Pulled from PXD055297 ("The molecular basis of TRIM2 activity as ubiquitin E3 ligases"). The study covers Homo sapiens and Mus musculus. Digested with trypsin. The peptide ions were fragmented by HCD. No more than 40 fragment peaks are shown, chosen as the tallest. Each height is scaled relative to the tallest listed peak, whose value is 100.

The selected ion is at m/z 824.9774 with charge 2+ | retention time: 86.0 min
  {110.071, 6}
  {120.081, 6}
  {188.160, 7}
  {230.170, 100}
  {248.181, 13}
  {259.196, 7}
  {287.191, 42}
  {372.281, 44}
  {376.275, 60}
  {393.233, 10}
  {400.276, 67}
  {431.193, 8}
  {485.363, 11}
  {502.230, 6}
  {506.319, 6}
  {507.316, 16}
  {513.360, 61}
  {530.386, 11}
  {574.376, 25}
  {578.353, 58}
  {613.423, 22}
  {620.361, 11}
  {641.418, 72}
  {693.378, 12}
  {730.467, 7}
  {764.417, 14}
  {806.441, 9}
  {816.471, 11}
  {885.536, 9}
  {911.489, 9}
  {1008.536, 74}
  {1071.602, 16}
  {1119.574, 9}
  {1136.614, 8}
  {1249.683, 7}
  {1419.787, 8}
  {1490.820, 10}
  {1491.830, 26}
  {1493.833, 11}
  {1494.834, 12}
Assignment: (tmt)-GLLQPFADAMK(tmt) - 50%; alternatively (tmt)-GILQPFADAMK(tmt) - 50%
These differ only by I and L, which have the same mass.
Peak assignments (best match): 120.081 [F immonium] | 230.170 [cleaved tag] | 259.196 [a1] | 287.191 [b1] | 372.281 [a2] | 376.275 [y1] | 400.276 [b2] | 431.193 [internal PFAD] | 485.363 [a3] | 502.230 [internal PFADA] | 507.316 [y2] | 513.360 [b3] | 578.353 [y3] | 613.423 [a4] | 641.418 [b4] | 693.378 [y4] | 764.417 [y5] | 816.471 [parent-NH3++] | 885.536 [b6] | 911.489 [y6] | 1008.536 [y7] | 1071.602 [b8] | 1119.574 [y8-NH3] | 1249.683 [y9]